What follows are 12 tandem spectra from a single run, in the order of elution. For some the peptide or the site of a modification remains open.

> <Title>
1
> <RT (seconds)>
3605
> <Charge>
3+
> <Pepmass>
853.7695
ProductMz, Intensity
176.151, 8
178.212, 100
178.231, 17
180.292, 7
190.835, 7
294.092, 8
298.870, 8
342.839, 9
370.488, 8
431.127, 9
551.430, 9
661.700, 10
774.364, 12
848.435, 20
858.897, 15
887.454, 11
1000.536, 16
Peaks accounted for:
774.364  y6
887.454  y7 +L
1000.536  y8 +L
Sequence: QRYEDQLK[GG]QQQLLNEENLR
Estimated probability: 0.60
Also possible: nothing close
Measured neutral mass: 2558.287 Da

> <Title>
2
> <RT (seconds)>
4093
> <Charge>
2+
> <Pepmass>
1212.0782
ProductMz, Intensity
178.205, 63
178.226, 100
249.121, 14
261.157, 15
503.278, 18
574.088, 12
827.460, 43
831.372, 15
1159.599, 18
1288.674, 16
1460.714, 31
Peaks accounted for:
261.157  y2 +NK
503.278  y4 +LE
827.460  y7 +PNI
1159.599  y11
1288.674  y12 +E
1460.714  y14 +GD
Sequence: YGK[GG]DATNVGDEGGFAPNILENK
Estimated probability: 0.90
Also possible: nothing close
Precursor error: +0.7 ppm
Backbone bonds with an ion: 6 of 21
Measured neutral mass: 2422.142 Da

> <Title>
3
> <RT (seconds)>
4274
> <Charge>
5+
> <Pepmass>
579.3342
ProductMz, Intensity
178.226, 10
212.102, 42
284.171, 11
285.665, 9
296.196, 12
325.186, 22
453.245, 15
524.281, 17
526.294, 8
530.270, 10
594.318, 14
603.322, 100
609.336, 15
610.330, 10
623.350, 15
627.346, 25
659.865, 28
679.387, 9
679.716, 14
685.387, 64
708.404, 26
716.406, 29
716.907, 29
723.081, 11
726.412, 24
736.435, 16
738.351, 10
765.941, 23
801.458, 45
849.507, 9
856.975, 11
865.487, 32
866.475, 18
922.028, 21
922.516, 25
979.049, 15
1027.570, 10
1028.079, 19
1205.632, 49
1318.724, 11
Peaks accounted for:
284.171  y2 +HK
738.351  y6
1205.632  y9 +PK[GG]K
603.322  y9++
1318.724  y10 +L
659.865  y10++
716.406  y11++ +L
765.941  y12++ +V
801.458  y13++ +A
865.487  y14++ +Q
922.028  y15++ +I
979.049  y16++ +N
1027.570  y17++ +P
685.387  y17+++
723.081  y18+++ +L
627.346  b7
726.412  b8 +V
594.318  y9-H2O++
856.975  y14-NH3++
296.196  b3-H2O
609.336  b7-H2O
708.404  b8-H2O
212.102  internal PN
325.186  internal LPN
453.245  internal PNIQ
524.281  internal PNIQA
623.350  internal PNIQAV
716.907  y11++ M+1
1028.079  y17++ M+1
Sequence: VTIAQGGVLPNIQAVLLPK[GG]KTESHHK
Estimated probability: 0.70
Also possible: VTIAQGGVLPNIQAVLLPKK[GG]TESHHK (prob. 0.30)
The peaks do not settle the modification site.
Measured neutral mass: 2891.635 Da

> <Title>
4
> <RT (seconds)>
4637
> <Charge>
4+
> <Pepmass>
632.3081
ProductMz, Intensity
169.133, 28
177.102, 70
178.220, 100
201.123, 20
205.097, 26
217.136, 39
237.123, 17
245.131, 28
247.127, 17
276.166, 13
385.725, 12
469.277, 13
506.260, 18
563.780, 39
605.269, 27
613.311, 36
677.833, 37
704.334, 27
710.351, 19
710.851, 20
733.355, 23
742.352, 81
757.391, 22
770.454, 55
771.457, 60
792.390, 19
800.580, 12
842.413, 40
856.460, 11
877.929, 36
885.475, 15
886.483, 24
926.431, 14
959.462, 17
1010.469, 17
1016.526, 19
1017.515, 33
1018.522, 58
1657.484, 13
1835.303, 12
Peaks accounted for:
506.260  y9++
563.780  y10++ +D
613.311  y11++ +V
677.833  y12++ +E
742.352  y13++ +E
842.413  y15++ +TV
877.929  y16++ +A
959.462  y17++ +Y
205.097  b2 +GF
710.351  y13-CH4SO++
733.355  y13-H2O++
177.102  a2
710.851  y13-CH4SO++ M+1
Sequence: GFGFVTYATVEEVDAAM[Oxidation]NARPHK
Estimated probability: 0.90
Also possible: nothing close
Precursor error: +0.9 ppm
Backbone bonds with an ion: 9 of 22
Measured neutral mass: 2525.203 Da

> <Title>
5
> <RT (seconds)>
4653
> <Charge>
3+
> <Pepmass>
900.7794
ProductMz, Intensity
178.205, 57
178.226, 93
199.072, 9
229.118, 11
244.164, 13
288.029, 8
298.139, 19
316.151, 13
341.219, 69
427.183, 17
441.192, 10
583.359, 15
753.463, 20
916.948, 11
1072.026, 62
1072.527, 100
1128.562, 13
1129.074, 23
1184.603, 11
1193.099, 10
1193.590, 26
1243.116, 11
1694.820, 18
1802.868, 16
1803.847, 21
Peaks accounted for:
244.164  y2 +PK
341.219  y3 +P
583.359  y4 +K[GG]
753.463  y6 +GI
1694.820  y13
1072.026  y17++
1128.562  y18++ +L
1193.099  y19++ +E
316.151  b3 +ESV
199.072  b2-H2O
298.139  b3-H2O
427.183  b4-H2O
229.118  internal VE
1072.527  y17++ M+1
1129.074  y18++ M+1
1193.590  y19++ M+1
Sequence: ESVELPLTHPEYYEEMGIK[GG]PPK
Estimated probability: 0.90
Also possible: nothing close
Precursor error: +0.4 ppm
Backbone bonds with an ion: 8 of 21
Measured neutral mass: 2699.316 Da

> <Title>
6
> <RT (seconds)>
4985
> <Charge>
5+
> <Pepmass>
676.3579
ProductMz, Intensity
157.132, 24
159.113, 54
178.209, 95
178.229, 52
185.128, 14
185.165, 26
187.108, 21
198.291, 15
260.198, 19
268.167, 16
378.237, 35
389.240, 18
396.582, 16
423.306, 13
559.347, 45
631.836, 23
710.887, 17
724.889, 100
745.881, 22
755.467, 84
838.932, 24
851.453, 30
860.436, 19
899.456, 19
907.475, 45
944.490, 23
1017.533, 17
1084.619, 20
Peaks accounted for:
260.198  y2 +LK
389.240  y3 +E
559.347  y5 +AV
755.467  y7 +PV
378.237  y7++
1084.619  y10 +SLE
851.453  y14++
187.108  b2 +SV
724.889  b14++
838.932  b16++ +PM
268.167  b3-H2O
159.113  a2
Sequence: SVVLMSHLGRPDGVPMPDK[GG]YSLEPVAVELK
Estimated probability: 0.90
Also possible: nothing close
Precursor error: +0.2 ppm
Backbone bonds with an ion: 8 of 29
Measured neutral mass: 3376.753 Da

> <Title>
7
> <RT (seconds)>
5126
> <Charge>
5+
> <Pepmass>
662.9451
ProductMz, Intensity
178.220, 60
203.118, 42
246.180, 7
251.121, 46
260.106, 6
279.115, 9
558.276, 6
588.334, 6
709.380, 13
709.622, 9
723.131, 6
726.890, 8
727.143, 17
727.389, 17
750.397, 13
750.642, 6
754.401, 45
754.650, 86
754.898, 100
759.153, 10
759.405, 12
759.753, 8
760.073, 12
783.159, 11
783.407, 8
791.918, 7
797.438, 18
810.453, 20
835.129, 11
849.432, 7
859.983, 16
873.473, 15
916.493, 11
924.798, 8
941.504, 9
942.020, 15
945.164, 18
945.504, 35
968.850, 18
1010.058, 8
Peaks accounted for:
810.453  y13++
859.983  y14++ +V
941.504  y15++ +Y
1010.058  y16++ +H
759.405  y18+++ +KE
945.164  y23+++
968.850  y24+++ +A
279.115  b2 +FM
251.121  a2
945.504  y23+++ M+1
Sequence: FMQASEDLLKEHYVDLKDRPFFAGLVK[GG]
Estimated probability: 0.50
Also possible: FMQASEDLLKEHYVDLK[GG]DRPFFAGLVK (prob. 0.40)
The peaks do not settle the modification site.
Measured neutral mass: 3309.689 Da

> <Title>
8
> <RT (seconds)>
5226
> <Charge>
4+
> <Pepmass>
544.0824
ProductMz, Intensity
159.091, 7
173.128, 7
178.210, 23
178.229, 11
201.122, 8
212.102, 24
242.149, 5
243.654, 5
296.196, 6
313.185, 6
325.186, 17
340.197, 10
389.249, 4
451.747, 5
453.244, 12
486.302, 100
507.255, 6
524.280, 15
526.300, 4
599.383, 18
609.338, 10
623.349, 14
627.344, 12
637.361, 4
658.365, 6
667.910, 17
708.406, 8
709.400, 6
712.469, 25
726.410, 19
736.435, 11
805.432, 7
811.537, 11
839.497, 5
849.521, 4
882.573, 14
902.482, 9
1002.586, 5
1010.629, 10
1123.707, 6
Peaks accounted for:
389.249  y2 +K[GG]K
486.302  y3 +P
243.654  y3++
599.383  y4 +L
712.469  y5 +L
811.537  y6 +V
882.573  y7 +A
1010.629  y8 +Q
1123.707  y9 +I
667.910  y11++ +PN
201.122  b2 +VT
627.344  b7
726.410  b8 +V
839.497  b9 +L
296.196  b3-H2O
609.338  b7-H2O
708.406  b8-H2O
173.128  a2
212.102  internal PN
242.149  internal IQ
313.185  internal IAQ
325.186  internal LPN
340.197  internal PK[GG]
453.244  internal PNIQ
524.280  internal PNIQA
623.349  internal PNIQAV
Sequence: VTIAQGGVLPNIQAVLLPK[GG]K
Estimated probability: 0.99
Also possible: nothing close
Precursor error: +0.5 ppm
Backbone bonds with an ion: 12 of 19
Measured neutral mass: 2172.300 Da

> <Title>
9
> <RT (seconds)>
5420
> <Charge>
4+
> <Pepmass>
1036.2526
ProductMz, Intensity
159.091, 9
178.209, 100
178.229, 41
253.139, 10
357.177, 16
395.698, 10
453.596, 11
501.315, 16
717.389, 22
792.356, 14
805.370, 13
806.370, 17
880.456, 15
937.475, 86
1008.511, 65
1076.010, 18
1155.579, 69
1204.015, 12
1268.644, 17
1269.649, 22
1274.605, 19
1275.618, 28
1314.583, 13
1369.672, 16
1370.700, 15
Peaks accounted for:
501.315  y4
717.389  y6 +TD
880.456  y7 +Y
937.475  y8 +G
1008.511  y9 +A
1155.579  y10 +F
357.177  b3 +QEV
1314.583  b24-NH3++
159.091  Imm-W
Sequence: QEVISTSSK[GG]AEPPQC[Carbamidomethyl]TSLAWSADGQTLFAGYTDNLVR
Estimated probability: 0.90
Also possible: nothing close
Precursor error: +2.8 ppm
Backbone bonds with an ion: 7 of 36
Measured neutral mass: 4140.981 Da

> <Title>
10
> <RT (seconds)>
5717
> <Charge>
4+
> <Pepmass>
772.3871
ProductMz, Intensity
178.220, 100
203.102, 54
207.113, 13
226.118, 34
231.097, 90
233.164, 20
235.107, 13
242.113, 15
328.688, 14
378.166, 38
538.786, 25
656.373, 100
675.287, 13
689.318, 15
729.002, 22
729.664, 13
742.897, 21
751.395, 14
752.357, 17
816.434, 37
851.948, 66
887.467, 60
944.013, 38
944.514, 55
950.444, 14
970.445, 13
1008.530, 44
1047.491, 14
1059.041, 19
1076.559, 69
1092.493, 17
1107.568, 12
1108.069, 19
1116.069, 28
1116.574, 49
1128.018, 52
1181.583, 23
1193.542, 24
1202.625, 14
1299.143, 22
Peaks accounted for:
656.373  y6
328.688  y6++
742.897  y12++
816.434  y13++ +F
851.948  y14++ +A
887.467  y15++ +A
944.013  y16++ +L
1008.530  y17++ +E
1059.041  y18++ +T
1116.069  y19++ +N
1181.583  y20++ +M
231.097  b2 +TE
378.166  b3 +F
970.445  b8
1107.568  y19-NH3++
203.102  a2
207.113  internal SF-CO
235.107  internal SF
944.514  y16++ M+1
1108.069  y19-NH3++ M+1
1116.574  y19++ M+1
Sequence: TEFLSFMNTELAAFTK[GG]NQKDPGVLDR
Estimated probability: 0.60
Also possible: TEFLSFMNTELAAFTKNQK[GG]DPGVLDR (prob. 0.30)
The peaks do not settle the modification site.
Measured neutral mass: 3085.519 Da

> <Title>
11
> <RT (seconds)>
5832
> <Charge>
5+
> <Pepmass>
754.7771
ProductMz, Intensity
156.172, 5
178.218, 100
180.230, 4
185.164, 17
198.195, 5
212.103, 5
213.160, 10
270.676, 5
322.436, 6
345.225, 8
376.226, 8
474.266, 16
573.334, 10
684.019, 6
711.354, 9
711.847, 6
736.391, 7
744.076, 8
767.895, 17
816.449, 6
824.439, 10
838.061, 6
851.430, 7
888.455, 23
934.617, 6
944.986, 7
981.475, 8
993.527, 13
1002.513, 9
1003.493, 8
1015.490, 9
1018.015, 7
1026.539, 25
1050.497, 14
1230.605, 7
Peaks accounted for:
345.225  y3 +GLR
474.266  y4 +E
573.334  y5 +V
736.391  y6 +Y
851.430  y7 +D
1050.497  y17++
213.160  b2 +VL
185.164  a2
Sequence: VLDFEHFLPMLQTVAK[GG]NKDQGTYEDYVEGLR
Estimated probability: 0.40
Also possible: VLDFEHFLPMLQTVAKNK[GG]DQGTYEDYVEGLR (prob. 0.20)
The peaks do not settle the modification site.
Measured neutral mass: 3768.849 Da

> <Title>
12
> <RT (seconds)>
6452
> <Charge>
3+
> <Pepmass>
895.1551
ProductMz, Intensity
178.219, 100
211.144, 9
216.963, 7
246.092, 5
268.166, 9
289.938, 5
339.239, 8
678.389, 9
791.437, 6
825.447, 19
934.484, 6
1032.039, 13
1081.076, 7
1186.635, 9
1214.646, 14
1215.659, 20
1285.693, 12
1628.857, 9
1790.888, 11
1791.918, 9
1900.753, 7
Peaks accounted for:
678.389  y6
825.447  y7 +F
1214.646  y9 +FK[GG]
1285.693  y10 +A
1790.888  y14
1081.076  y18++
1032.039  b19++
268.166  internal LGP
1215.659  y9 M+1
Sequence: AALGPLVTGLYDVQAFK[GG]FGDFVLK
Estimated probability: 0.90
Also possible: nothing close
Precursor error: +0.5 ppm
Backbone bonds with an ion: 7 of 23
Measured neutral mass: 2682.443 Da

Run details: Organism of origin: Homo sapiens. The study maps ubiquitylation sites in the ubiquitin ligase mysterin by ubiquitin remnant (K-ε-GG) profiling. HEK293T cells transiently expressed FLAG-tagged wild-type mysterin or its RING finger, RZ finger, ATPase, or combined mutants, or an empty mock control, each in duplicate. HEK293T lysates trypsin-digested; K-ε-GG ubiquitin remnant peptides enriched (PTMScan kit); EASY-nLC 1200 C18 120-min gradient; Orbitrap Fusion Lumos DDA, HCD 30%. Sample details: strain: HEK293T; material: cells; genotype: mysterin RING finger and ATPase mutant (H4014N/K2426A/K2775A) overexpression; extract: K-ε-GG ubiquitin remnant peptide enrichment. Proteolytic enzyme: trypsin. Peptides were fragmented with HCD and the spectra were recorded on Orbitrap Fusion Lumos.